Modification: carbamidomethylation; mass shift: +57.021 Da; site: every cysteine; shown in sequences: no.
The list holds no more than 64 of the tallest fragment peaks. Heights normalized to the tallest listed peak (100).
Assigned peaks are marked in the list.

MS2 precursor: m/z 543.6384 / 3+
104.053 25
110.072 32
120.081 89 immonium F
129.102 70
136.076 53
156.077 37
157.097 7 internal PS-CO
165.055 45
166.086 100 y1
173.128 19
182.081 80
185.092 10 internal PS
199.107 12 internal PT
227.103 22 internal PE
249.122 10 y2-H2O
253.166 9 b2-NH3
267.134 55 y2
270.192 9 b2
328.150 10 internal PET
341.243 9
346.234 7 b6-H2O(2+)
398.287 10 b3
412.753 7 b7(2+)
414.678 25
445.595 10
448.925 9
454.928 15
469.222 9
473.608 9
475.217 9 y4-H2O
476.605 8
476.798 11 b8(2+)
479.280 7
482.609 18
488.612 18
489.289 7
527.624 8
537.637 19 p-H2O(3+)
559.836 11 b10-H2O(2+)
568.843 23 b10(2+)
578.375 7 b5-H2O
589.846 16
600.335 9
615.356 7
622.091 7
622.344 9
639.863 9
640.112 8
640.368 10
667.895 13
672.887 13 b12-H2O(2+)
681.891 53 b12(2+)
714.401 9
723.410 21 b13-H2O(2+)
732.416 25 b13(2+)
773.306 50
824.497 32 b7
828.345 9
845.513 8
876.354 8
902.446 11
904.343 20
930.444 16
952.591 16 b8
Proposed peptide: IRKPTLDKPSPETF
Confidence: high
Molecular formula: C74H121N19O22 | Calculated mass: 1627.8934 Da | Precursor error: +0.0 ppm | Intensity explained: 45% | Bond coverage: 7 of 13 | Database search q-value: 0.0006 | Species: Homo sapiens | Cleavage: one end was not made by the enzyme

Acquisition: The sample is from Homo sapiens. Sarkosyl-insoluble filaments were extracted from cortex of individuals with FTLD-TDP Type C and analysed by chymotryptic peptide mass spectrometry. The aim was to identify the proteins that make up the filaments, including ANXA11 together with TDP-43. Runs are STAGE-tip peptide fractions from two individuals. The sample: material: prefrontal cortex, sarkosyl-insoluble filament extract; clinical group: FTLD-TDP type C; extract: sarkosyl-insoluble, chymotrypsin digest; fraction: 4. enzyme=chymotrypsin. The measurements used Q Exactive Plus as the mass spectrometer and HCD for fragmentation.